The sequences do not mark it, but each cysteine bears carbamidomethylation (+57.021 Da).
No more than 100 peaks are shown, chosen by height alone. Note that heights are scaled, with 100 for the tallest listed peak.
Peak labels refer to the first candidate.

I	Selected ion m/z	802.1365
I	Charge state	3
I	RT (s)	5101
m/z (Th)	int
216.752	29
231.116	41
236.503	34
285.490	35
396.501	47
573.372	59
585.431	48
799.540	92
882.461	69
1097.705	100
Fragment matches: y5 at 573.372 | y7 +LI at 799.540 | y11 at 1097.705 | b2 +MV at 231.116 | b8 at 882.461
Best match: MVVLSHNTIIGAAGAGILIAEILK (confidence 0.60)

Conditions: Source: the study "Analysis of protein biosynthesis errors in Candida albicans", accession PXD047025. Sampled organism(s): Candida albicans. The study develops mass spectrometry and bioinformatics pipelines to detect low-level amino acid misincorporation across the Candida albicans proteome. It compares a wild-type strain with an engineered strain that misincorporates leucine at high levels at CUG codons. Each lysate was split into 8 gel fractions, and the fractions were reinjected using exclusion lists. Recorded for this sample: strain: T0; genotype: wild type; material: cells; medium: YPD; time: exponential phase (OD 1.0-1.5). The sample was digested using trypsin. Instrument = Q Exactive.